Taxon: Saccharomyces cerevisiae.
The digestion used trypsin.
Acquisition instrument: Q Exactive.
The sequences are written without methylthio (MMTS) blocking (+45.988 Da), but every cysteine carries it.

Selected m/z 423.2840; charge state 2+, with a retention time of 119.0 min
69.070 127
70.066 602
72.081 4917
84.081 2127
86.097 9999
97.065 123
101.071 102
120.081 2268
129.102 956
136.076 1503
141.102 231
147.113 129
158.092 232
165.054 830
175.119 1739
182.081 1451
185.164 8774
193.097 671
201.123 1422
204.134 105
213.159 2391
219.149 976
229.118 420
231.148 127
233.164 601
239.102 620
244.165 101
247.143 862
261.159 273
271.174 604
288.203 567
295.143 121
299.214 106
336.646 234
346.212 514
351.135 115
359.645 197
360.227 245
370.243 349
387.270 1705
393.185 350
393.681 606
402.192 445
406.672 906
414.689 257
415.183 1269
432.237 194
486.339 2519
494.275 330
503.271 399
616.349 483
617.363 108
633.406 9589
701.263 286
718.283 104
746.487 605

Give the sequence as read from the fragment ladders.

Neutral precursor mass: 844.553 Da, from m/z 423.2840 at charge 2+.

Here is the y series, read from the C-terminus and starting from water plus a proton (19.018):
y1 175.119: +156.101 = R
y2 288.203: +113.084 = L/I
y3 387.270: +99.067 = V
y4 486.339: +99.069 = V
y5 633.406: +147.067 = F
y6 746.487: +113.081 = L/I
MH+ - last y ion: 99.07 = V

From a start of one proton (1.007), the b ions read from the N-terminal end:
b2 213.159: +212.152 = maybe L/I + V; order not shown
b3 360.227: +147.068 = F

Match: VIFVVLR, calculated mass 844.553 Da. The ladders do not distinguish L from I.

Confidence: 0.99
Fragment assignments: imm. V at 72.08, imm. L/I at 86.10, imm. F at 120.08, y1-NH3+ at 158.09, y1+ at 175.12, a2+ at 185.16, b2+ at 213.16, int FV-CO at 219.15, int IF-CO at 233.16, int FV at 247.14, int IF at 261.16, y2-NH3+ at 271.17, y2+ at 288.20, int FVV at 346.21, b3+ at 360.23, y3-NH3+ at 370.24, y3+ at 387.27, y4+ at 486.34, y5+ at 633.41, y6+ at 746.49